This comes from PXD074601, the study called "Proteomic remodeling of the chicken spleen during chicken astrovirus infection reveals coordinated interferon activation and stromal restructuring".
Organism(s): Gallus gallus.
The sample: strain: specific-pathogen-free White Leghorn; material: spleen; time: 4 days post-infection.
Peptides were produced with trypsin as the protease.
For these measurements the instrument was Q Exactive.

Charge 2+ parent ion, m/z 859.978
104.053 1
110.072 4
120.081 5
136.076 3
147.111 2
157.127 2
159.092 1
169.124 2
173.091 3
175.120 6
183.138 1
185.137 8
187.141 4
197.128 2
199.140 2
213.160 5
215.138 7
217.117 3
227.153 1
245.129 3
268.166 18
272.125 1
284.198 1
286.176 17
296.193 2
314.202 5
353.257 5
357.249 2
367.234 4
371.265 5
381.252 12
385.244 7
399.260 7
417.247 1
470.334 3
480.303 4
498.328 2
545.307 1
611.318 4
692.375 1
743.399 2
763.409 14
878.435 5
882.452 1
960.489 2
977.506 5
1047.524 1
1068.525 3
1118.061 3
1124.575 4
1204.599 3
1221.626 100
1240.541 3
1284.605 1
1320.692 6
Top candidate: LATLVPFVDAFQLER - 0.98
Modifications: none
Intensity explained: 77%
Cleavages seen: 11 of 14
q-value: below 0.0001
Protein: Eukaryotic translation initiation factor 3 subunit A (EIF3A, A0A8V0XE72)
Location: 455-469
Organism: Gallus gallus
Residues the ladder does not order: L1-T3, L13-E14
Marked peaks: 120.081 [imm. F]; 173.091 [internal AT]; 175.120 [y1]; 197.128 [internal VP]; 213.160 [internal LV]; 215.138 [internal TL]; 245.129 [internal PF]; 268.166 [b3-H2O]; 286.176 [b3]; 371.265 [a4]; 381.252 [b4-H2O]; 385.244 [internal ATLV]; 399.260 [b4]; 417.247 [y3]; 470.334 [a5]; 498.328 [b5]; 545.307 [y4]; 611.318 [y10++]; 692.375 [y5]; 763.409 [y6]; 878.435 [y7]; 960.489 [y8-NH3]; 977.506 [y8]; 1124.575 [y9]; 1204.599 [y10-NH3]; 1221.626 [y10]; 1320.692 [y11]